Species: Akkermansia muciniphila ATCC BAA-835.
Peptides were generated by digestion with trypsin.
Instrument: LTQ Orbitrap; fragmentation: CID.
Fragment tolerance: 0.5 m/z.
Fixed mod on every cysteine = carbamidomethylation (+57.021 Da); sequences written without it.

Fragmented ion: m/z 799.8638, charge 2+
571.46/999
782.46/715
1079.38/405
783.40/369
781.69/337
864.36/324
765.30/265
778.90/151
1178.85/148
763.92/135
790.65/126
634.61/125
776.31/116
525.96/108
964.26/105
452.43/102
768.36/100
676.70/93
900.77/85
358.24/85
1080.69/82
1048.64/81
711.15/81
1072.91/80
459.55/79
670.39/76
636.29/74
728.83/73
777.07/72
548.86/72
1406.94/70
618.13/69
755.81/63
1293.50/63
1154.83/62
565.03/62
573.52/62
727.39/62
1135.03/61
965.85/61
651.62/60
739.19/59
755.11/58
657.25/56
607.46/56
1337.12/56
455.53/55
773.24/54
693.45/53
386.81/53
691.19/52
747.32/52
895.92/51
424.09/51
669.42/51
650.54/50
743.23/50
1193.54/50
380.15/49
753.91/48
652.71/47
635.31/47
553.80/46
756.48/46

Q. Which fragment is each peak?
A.
635.31: y5
864.36: y8
1079.38: y10
676.70: y13++
964.26: b10
358.24: y3-NH3
790.65: parent-H2O++

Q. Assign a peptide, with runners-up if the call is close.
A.
1. MDSSVNTGGDM[Oxidation]LLSR 0.99

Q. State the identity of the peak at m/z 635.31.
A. That's y5 at m/z 635.31, in other words the last 5 residues (MLLSR), charge 1+.